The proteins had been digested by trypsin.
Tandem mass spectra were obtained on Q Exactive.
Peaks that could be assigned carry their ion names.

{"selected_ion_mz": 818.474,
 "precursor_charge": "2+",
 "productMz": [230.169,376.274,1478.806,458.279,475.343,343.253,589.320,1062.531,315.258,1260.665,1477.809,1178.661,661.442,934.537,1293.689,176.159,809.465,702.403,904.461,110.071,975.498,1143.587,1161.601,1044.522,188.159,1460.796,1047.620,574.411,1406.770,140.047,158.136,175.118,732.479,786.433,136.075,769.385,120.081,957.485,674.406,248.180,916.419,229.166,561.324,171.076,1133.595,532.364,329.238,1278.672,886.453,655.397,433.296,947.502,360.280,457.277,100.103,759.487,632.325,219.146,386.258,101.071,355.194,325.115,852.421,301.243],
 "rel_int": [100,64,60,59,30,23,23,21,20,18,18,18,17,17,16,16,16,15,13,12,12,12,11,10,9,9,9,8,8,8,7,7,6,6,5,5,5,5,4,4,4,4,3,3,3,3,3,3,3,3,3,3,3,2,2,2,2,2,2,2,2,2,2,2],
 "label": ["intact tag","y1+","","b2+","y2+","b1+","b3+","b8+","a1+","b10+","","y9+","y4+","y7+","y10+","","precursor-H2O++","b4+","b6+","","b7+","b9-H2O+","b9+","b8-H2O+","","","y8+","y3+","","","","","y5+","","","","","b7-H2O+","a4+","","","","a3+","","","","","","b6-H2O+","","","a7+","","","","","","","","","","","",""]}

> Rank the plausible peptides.
1. (+229.16)-IDMLDSASVVK(+229.16) [0.99]

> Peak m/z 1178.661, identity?
m/z 1178.661 is labelled y9+, which refers to the last 9 residues (MLDSASVVK), charge 1+.

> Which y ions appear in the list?
y1, y2, y3, y4, y5, y7, y8, y9 and y10.

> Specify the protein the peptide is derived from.
Tyrosine--tRNA ligase (NEMVEDRAFT_v1g217910, A7SV20), residues 237 to 247.

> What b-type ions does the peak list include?
b1, b2, b3, b4, b6, b7, b8, b9 and b10.